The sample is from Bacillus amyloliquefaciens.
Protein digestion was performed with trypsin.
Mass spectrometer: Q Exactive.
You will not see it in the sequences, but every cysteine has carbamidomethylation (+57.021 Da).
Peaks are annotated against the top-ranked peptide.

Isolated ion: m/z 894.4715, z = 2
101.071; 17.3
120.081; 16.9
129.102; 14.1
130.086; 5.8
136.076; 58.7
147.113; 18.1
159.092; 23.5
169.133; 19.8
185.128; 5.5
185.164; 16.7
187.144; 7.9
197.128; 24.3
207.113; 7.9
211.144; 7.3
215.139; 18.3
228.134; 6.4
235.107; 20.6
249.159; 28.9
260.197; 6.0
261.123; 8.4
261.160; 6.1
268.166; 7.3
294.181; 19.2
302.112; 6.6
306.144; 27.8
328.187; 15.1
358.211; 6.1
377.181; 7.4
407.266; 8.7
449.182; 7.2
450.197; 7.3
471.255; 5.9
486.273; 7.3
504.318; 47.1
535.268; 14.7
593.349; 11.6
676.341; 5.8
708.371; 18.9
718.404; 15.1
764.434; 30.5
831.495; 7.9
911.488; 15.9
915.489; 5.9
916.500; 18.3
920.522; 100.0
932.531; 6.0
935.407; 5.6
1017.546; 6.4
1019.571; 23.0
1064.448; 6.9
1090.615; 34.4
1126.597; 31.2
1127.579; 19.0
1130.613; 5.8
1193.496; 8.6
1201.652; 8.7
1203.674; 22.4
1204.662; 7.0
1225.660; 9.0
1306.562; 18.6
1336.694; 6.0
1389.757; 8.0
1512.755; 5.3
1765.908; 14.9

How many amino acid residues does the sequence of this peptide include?
Its length is 15 residues.

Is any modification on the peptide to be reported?
No modifications to list.

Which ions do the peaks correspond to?
y1+ +K (147.113) | y2+ +F (294.181) | y3+ +L (407.266) | y4+ +P (504.318) | y6+ +PY (764.434) | y9+ +SQF (1126.597) | y10+ +V (1225.660) | y1-H2O+ (129.102) | y1-NH3+ (130.086) | y11-NH3+ (1336.694) | a2+ (249.159) | int PLF (358.211) | int YGTQ (450.197) | Q immonium (101.071) | F immonium (120.081) | Y immonium (136.076)

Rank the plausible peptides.
LYGTQVSQFPYPLFK
Chance of being right: 0.99

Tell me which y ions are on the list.
y1, y2, y3, y4, y6, y9 and y10.

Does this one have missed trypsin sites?
No missed sites.

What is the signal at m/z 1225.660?
m/z 1225.660: y10+, the last 10 residues (VSQFPYPLFK), charge 1+.

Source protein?
Glucuronoxylanase XynC (ynfF, Q70K02), residues 235 to 249 (shared; other genes: 1).